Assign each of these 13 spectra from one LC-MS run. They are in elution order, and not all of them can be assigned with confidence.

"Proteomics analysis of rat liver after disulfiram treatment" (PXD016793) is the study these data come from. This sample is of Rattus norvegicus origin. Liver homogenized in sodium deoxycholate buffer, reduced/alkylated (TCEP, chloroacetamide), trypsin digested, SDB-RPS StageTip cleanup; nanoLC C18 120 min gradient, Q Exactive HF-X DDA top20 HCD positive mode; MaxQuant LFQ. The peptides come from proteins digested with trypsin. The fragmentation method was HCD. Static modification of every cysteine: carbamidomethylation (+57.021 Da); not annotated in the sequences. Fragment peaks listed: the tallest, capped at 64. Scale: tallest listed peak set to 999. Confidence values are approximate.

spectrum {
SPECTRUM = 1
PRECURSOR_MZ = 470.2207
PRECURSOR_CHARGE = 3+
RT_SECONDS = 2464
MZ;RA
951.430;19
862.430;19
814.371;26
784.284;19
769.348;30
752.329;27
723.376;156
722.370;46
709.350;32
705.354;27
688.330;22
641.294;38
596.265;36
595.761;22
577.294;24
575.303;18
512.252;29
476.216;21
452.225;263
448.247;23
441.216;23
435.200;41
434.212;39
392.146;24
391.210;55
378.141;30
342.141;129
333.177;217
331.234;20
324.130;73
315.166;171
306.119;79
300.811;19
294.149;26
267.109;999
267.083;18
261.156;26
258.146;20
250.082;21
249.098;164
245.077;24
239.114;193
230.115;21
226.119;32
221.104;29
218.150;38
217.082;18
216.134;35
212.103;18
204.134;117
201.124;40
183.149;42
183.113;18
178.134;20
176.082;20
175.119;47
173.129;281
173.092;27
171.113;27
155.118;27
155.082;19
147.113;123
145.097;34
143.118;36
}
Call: TVQEHYQDFNK (prob. 90%)
Calculated monoisotopic mass: 1407.6419 Da
Cleavages seen: 5 of 10
Protein's organism: Rattus norvegicus
Precursor neutral mass: 1407.640 Da
Labelled peaks: 173.129 is a2 | 147.113 is y1 | 201.124 is b2 | 814.371 is y6 | 261.156 is y2 | 595.761 is y9-H2O(2+) | 476.216 is y7(2+) | 951.430 is y7 | 183.113 is b2-H2O

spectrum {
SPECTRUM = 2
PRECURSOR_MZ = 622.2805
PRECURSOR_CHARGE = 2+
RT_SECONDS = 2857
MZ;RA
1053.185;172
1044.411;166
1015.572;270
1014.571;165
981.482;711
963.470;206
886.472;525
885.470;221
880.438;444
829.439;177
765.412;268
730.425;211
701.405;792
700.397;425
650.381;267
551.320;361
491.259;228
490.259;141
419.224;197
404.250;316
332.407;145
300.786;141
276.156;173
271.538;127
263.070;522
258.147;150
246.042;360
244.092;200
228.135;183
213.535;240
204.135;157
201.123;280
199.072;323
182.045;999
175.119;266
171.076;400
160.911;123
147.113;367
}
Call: DM[Oxidation]TDDVFKEK (prob. 99%)
Calculated monoisotopic mass: 1242.5438 Da
Cleavages seen: 8 of 9
Protein's organism: Rattus norvegicus
Precursor neutral mass: 1242.546 Da
Labelled peaks: 981.482 is y8 | 263.070 is b2 | 880.438 is y7 | 147.113 is y1 | 551.320 is y4 | 199.072 is b2-CH4SO | 404.250 is y3 | 765.412 is y6 | 650.381 is y5 | 963.470 is y8-H2O | 276.156 is y2 | 258.147 is y2-H2O

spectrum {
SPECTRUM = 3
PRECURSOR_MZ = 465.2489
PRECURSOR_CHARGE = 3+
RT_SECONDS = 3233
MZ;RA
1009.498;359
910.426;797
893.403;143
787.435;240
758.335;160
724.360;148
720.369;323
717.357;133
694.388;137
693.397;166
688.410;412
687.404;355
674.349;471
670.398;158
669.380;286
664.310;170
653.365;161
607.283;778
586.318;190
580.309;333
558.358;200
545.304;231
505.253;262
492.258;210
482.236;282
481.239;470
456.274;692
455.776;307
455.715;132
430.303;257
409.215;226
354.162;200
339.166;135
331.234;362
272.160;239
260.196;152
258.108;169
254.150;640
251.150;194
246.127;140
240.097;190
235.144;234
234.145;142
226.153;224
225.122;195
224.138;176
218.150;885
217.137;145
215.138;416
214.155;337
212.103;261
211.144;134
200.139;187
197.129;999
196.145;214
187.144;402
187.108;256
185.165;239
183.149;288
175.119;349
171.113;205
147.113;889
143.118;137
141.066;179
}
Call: LGTLVGEDKYGNK (prob. 99%)
Calculated monoisotopic mass: 1392.7249 Da
Cleavages seen: 7 of 12
Precursor neutral mass: 1392.725 Da
Labelled peaks: 147.113 is y1 | 910.426 is y8 | 254.150 is b3-H2O | 481.239 is y4 | 1009.498 is y9 | 505.253 is y9(2+) | 272.160 is b3 | 171.113 is b2 | 724.360 is y6 | 893.403 is y8-NH3 | 143.118 is a2 | 455.715 is y8(2+)

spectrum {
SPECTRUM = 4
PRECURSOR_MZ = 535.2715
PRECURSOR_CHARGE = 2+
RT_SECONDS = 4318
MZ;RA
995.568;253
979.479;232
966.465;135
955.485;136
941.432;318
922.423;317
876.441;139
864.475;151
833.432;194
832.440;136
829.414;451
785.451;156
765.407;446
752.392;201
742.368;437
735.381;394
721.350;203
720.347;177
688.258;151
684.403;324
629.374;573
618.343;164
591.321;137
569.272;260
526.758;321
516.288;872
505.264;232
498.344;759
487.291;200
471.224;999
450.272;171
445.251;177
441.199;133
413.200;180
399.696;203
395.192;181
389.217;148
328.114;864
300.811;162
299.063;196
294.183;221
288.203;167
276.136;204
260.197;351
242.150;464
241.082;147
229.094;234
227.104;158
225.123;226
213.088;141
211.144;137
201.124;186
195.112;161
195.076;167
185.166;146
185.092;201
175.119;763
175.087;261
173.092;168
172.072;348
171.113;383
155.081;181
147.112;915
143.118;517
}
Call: NGGVYEGVFK (prob. 90%)
Calculated monoisotopic mass: 1068.5240 Da
Cleavages seen: 7 of 9
Protein's organism: Rattus norvegicus
Precursor neutral mass: 1068.528 Da
Labelled peaks: 147.112 is y1 | 742.368 is y6 | 172.072 is b2 | 526.758 is parent-NH3(2+) | 229.094 is b3 | 294.183 is y2 | 450.272 is y4 | 955.485 is y9

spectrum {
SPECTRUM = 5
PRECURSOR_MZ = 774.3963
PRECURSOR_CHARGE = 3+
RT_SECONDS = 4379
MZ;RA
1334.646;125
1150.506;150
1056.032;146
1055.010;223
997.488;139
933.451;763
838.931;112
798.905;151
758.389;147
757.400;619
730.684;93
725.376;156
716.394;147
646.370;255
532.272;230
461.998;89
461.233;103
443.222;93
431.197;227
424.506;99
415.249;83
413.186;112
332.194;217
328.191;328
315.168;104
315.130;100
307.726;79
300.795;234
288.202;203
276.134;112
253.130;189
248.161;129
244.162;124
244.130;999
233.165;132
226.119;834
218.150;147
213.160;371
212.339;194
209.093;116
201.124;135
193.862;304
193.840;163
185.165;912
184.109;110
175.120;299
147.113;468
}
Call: IVDKPGDHDRETLEAIAENAK (prob. 99%)
Calculated monoisotopic mass: 2320.1659 Da
Cleavages seen: 10 of 20
Precursor neutral mass: 2320.167 Da
Labelled peaks: 244.130 is int(DK) | 185.165 is a2 | 933.451 is y17(2+) | 147.113 is y1 | 213.160 is b2 | 328.191 is b3 | 532.272 is y5 | 1055.010 is y19(2+) | 332.194 is y3 | 725.376 is b7 | 798.905 is y14(2+) | 218.150 is y2 | 716.394 is y7 | 997.488 is y18(2+) | 201.124 is y2-NH3 | 315.168 is y3-NH3 | 461.233 is y4 | 315.130 is int(AEN) | 443.222 is y4-H2O

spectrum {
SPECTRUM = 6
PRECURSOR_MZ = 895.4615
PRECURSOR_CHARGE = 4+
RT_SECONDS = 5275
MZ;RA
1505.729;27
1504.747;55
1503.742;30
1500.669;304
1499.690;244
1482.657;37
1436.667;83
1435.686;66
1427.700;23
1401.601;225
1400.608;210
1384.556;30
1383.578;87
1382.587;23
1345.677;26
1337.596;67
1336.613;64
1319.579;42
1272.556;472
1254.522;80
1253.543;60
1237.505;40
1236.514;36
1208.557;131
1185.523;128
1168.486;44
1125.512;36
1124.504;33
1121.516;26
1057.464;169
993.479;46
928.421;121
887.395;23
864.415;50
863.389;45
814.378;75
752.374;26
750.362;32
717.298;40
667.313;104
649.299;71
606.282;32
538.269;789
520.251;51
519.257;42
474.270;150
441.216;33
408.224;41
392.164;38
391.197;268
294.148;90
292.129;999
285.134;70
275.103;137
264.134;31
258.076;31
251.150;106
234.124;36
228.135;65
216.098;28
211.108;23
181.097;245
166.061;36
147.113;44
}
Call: LHGLQTVSVHEASGTTAISATATGYQQSHLSAAGVK (prob. 60%)
Precursor neutral mass: 3577.817 Da
Labelled peaks: 251.150 is b2 | 147.113 is y1 | 1345.677 is y13

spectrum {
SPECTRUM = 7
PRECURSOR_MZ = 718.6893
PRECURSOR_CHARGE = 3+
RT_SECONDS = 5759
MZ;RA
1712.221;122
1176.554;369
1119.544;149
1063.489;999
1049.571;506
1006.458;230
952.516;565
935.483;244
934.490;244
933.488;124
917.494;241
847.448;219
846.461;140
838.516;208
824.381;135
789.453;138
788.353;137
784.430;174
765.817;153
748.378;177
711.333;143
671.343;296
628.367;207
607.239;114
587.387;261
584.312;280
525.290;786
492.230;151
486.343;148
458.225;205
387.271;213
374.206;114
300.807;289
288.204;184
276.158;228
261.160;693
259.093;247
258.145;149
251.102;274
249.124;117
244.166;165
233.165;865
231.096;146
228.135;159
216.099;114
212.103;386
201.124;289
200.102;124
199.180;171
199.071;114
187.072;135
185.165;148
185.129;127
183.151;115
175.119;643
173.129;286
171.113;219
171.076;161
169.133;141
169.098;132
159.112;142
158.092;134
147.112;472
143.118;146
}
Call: M[Oxidation]SGDSLISSPNPPALSPQPSR (prob. 90%)
Calculated monoisotopic mass: 2153.0423 Da
Cleavages seen: 7 of 20
Protein's organism: Rattus norvegicus
Precursor neutral mass: 2153.046 Da
Labelled peaks: 525.290 is y10(2+) | 175.119 is y1 | 952.516 is y9 | 1049.571 is y10 | 671.343 is y6 | 584.312 is y5 | 935.483 is y9-NH3 | 784.430 is y7 | 171.076 is b2-CH4SO | 158.092 is y1-NH3 | 607.239 is b6

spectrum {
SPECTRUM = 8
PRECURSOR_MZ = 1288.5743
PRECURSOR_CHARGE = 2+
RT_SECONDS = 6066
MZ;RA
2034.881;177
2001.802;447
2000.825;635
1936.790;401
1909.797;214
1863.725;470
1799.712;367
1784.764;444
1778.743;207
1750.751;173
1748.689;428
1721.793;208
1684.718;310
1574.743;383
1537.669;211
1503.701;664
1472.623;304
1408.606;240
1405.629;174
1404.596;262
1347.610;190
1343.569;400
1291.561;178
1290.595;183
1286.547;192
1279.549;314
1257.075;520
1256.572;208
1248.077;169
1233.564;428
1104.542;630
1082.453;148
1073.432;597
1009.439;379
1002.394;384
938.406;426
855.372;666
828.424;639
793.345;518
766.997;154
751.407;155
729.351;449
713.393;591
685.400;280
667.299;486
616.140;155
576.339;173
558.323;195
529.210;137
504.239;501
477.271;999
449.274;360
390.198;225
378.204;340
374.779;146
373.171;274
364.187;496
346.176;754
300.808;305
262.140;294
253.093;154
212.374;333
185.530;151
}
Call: VTYLVHDFEEGGGVAM[Oxidation]GMYNQDK (prob. 85%) / VTYLVHDFEEGGGVAMGM[Oxidation]YNQDK (prob. 15%)
Calculated monoisotopic mass: 2575.1359 Da
Cleavages seen: 16 of 22
Precursor neutral mass: 2575.134 Da
Labelled peaks, taking the likeliest candidate: 477.271 is b4 | 346.176 is b3-H2O | 855.372 is y7 | 1503.701 is b14 | 828.424 is b7 | 2000.825 is y18 | 1104.542 is b9 | 1073.432 is y9 | 713.393 is b6 | 1257.075 is parent-CH4SO(2+) M+1 | 504.239 is y4 | 364.187 is b3 | 667.299 is y5 | 1863.725 is y17 | 1233.564 is b10 | 938.406 is y8-CH4SO | 1343.569 is y13 | 1002.394 is y8 | 1574.743 is b15 | 1009.439 is y9-CH4SO | 449.274 is a4 | 378.204 is int(TYL) | 1279.549 is parent-H2O(2+) | 1684.718 is y16-CH4SO | 1472.623 is y14 | 262.140 is y2 | 685.400 is a6 | 373.171 is y3-NH3 | 1408.606 is y14-CH4SO | 390.198 is y3 | 1721.793 is b16 | 1256.572 is parent-CH4SO(2+) | 558.323 is b5-H2O | 1286.547 is y12 | 1347.610 is b12 | 1290.595 is b11 | 576.339 is b5 | 253.093 is int(HD)

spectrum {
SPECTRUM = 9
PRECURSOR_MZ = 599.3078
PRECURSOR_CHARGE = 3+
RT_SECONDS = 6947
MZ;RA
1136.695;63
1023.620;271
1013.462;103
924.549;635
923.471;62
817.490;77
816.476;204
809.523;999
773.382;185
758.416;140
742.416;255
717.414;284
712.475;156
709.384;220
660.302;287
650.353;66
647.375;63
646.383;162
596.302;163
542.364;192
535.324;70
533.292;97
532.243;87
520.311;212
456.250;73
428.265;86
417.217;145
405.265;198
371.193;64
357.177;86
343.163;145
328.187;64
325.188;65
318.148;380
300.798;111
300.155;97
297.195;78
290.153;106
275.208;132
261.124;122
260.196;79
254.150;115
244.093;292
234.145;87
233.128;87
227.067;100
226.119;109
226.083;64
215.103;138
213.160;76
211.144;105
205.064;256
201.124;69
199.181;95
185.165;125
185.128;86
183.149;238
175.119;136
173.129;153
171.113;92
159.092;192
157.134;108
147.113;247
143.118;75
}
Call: GGFSSTQDTVVALDALSK (prob. 90%)
Calculated monoisotopic mass: 1794.9000 Da
Cleavages seen: 6 of 17
Precursor neutral mass: 1794.902 Da
Labelled peaks: 717.414 is y7 | 147.113 is y1 | 816.476 is y8 | 646.383 is y6 | 533.292 is y5 | 234.145 is y2 | 201.124 is y4-NH3(2+)

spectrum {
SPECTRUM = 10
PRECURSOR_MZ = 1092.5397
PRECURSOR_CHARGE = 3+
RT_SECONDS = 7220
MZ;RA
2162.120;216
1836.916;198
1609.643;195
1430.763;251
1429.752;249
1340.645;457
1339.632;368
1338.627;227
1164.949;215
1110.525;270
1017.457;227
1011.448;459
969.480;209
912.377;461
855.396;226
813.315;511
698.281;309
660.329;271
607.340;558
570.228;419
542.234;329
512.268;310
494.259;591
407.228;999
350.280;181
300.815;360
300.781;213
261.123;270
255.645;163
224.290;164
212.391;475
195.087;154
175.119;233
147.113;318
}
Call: [Gln->pyro-Glu]-QYTGHQDVVVLDHAYHGHLSSLIDISPYK (prob. 90%)
Calculated monoisotopic mass: 3274.6047 Da
Cleavages seen: 13 of 28
Precursor neutral mass: 3274.597 Da
Labelled peaks: 407.228 is y3 | 494.259 is y4 | 607.340 is y5 | 813.315 is b7 | 912.377 is b8 | 1011.448 is b9 | 1340.645 is b12 M+2 | 570.228 is b5 | 1339.632 is b12 M+1 | 542.234 is a5 | 147.113 is y1 | 698.281 is b6 | 261.123 is int(PY) | 1110.525 is b10 | 1430.763 is y13 M+1 | 1429.752 is y13 | 1338.627 is b12 | 855.396 is b15(2+) | 969.480 is y17(2+) | 195.087 is int(GH)

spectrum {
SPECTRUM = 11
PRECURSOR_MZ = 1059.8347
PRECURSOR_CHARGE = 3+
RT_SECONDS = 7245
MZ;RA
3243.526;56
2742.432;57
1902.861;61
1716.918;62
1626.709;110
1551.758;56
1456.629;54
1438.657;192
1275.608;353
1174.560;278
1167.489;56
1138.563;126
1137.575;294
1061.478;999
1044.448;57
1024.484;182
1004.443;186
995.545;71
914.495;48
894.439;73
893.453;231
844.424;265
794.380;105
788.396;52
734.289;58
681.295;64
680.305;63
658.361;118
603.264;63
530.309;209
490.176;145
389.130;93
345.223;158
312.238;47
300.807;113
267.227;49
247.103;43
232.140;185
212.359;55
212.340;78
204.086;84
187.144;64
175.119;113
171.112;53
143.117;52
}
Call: VASGNDHLVMLTTDGDLYTLGCGEQGQLGR (prob. 99%)
Calculated monoisotopic mass: 3176.4867 Da
Cleavages seen: 18 of 29
Protein's organism: Rattus norvegicus
Precursor neutral mass: 3176.482 Da
Labelled peaks: 1061.478 is y10 | 1275.608 is y12 | 1137.575 is b11 | 1174.560 is y11 | 844.424 is y8 | 893.453 is b9 | 530.309 is y5 | 1438.657 is y13 | 1004.443 is y9 | 232.140 is y2 | 1024.484 is b10 | 345.223 is y3 | 658.361 is y6 | 175.119 is y1 | 794.380 is b8 | 389.130 is int(TDGD) | 681.295 is b7 | 1044.448 is y10-NH3 | 1551.758 is y14 | 171.112 is b2 | 143.117 is a2

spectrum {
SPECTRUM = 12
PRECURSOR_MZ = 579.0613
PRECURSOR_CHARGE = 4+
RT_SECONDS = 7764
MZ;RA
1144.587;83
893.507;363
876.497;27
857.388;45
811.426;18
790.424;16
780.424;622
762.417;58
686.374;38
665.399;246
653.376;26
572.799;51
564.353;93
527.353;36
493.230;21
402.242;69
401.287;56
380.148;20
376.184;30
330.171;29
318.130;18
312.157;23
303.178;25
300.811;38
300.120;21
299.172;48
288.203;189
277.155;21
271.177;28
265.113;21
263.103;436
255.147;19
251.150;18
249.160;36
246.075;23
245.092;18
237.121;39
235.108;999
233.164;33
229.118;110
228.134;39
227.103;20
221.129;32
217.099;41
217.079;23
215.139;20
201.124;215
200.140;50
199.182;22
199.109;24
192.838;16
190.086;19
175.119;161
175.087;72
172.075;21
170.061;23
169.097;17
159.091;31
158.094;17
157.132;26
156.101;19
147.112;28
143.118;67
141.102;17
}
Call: DITDTLVAINIPEGAHHLDLR (prob. 90%)
Calculated monoisotopic mass: 2312.2125 Da
Cleavages seen: 7 of 20
Protein's organism: Rattus norvegicus
Precursor neutral mass: 2312.216 Da
Labelled peaks: 201.124 is a2 | 288.203 is y2 | 175.119 is y1 | 229.118 is b2 | 1144.587 is y10 | 572.799 is y10(2+) | 330.171 is b3 | 271.177 is y2-NH3 | 653.376 is y5 | 312.157 is b3-H2O | 811.426 is b8-H2O | 158.094 is y1-NH3 | 790.424 is y6
Likely also present: DFIDTYLLR/2 at m/z 578.31, with 263.103 is b2 | 401.287 is y3 | 564.353 is y4 | 665.399 is y5 | 780.424 is y6 | 893.507 is y7

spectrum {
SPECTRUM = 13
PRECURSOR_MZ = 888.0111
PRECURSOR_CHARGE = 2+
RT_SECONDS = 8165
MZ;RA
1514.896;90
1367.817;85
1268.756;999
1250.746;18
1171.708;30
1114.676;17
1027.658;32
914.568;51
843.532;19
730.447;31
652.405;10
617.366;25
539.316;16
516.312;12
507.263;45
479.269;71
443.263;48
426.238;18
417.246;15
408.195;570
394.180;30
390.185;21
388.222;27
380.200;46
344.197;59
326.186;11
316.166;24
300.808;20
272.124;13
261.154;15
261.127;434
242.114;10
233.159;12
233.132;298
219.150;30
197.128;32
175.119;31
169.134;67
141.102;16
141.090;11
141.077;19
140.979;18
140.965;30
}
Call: M[Oxidation]IFVPGSIALLTVLER (prob. 99%)
Calculated monoisotopic mass: 1774.0063 Da
Cleavages seen: 13 of 15
Protein's organism: Rattus norvegicus
Precursor neutral mass: 1774.008 Da
Labelled peaks: 1268.756 is y12 | 408.195 is b3 | 261.127 is b2 | 233.132 is a2 | 1514.896 is y14 | 1367.817 is y13 | 479.269 is a4 | 344.197 is b3-CH4SO | 914.568 is y8 | 443.263 is b4-CH4SO | 380.200 is a3 | 507.263 is b4 | 1027.658 is y9 | 197.128 is b2-CH4SO | 730.447 is y6 | 175.119 is y1 | 1171.708 is y11 | 617.366 is y5 | 390.185 is b3-H2O | 843.532 is y7 | 426.238 is int(PGSIA) | 1250.746 is y12-H2O | 1114.676 is y10 | 539.316 is int(PGSIAL) | 417.246 is y3 | 516.312 is y4 | 242.114 is int(PGS)